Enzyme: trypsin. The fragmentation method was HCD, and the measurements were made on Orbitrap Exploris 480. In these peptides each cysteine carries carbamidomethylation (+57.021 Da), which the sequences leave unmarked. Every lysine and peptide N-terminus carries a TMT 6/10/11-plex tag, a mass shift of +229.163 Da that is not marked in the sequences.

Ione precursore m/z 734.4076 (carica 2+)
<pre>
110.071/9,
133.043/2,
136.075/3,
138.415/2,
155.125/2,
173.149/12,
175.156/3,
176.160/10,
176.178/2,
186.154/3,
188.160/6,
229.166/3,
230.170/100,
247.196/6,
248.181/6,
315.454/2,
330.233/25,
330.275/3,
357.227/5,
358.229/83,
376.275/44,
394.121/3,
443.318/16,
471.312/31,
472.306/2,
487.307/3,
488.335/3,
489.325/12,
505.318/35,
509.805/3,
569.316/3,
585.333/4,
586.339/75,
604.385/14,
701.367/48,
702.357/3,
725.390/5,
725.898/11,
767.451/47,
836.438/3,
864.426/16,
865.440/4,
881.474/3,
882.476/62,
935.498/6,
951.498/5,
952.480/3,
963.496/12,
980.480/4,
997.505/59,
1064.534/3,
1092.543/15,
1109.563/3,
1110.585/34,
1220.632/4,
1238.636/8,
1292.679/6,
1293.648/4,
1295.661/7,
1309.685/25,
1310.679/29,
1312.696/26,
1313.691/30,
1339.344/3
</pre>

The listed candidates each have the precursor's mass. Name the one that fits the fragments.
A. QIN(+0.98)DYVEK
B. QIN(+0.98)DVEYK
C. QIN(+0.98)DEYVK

Option: A; peptide: QIN(+0.98)DYVEK.

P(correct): 99%
Ion assignments:
136.075 → Imm-Y
230.170 → intact tag
330.233 → a1
358.229 → b1
376.275 → y1
394.121 → internal N(+0.98)DY
443.318 → a2
471.312 → b2
487.307 → y2-18
505.318 → y2
569.316 → b3-17
586.339 → b3
604.385 → y3
701.367 → b4
725.898 → prec-17^2
767.451 → y4
836.438 → a5
864.426 → b5
882.476 → y5
935.498 → a6
963.496 → b6
980.480 → y6-17
997.505 → y6
1092.543 → b7
1110.585 → y7